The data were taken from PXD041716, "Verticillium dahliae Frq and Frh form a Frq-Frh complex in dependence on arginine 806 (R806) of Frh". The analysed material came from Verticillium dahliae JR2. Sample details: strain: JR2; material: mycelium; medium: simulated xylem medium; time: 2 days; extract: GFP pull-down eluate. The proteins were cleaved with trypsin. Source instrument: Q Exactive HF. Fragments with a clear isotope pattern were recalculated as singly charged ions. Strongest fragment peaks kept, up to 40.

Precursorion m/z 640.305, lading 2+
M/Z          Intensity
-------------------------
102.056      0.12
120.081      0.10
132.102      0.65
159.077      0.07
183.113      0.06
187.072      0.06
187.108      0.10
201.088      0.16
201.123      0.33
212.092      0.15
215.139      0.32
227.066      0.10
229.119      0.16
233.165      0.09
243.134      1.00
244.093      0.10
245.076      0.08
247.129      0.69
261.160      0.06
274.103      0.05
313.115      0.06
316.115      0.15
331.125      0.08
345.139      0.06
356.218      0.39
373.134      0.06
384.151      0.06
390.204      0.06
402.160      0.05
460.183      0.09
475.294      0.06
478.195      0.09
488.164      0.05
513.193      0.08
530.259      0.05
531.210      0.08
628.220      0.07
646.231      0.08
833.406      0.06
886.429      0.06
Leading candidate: LELFGTGDAEDL
How sure: fairly confident
Modified residues: none
Monoisotopic mass: 1278.5980 Da
Share of listed intensity explained: 76%
Backbone bonds with an ion: 5 of 11
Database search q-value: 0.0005
Measured neutral mass: 1278.595 Da
Order not fixed by the main ion series: L1-E2, F4-D8, A9-E10
Peak identities:
m/z 102.056: immonium E
m/z 120.081: immonium F
m/z 132.102: y1
m/z 159.077: internal-GT
m/z 187.072: internal-DA
m/z 201.088: internal-AE
m/z 215.139: a2
m/z 227.066: internal-ED-H2O
m/z 229.119: y2-H2O
m/z 233.165: internal-LF-CO
m/z 243.134: b2
m/z 244.093: internal-GDA
m/z 245.076: internal-ED
m/z 247.129: y2
m/z 261.160: internal-LF
m/z 274.103: internal-TGD
m/z 316.115: internal-DAE
m/z 331.125: internal-GTGD
m/z 345.139: internal-TGDA
m/z 356.218: b3
m/z 373.134: internal-GDAE
m/z 390.204: internal-ELF
m/z 833.406: b8
m/z 886.429: b9-H2O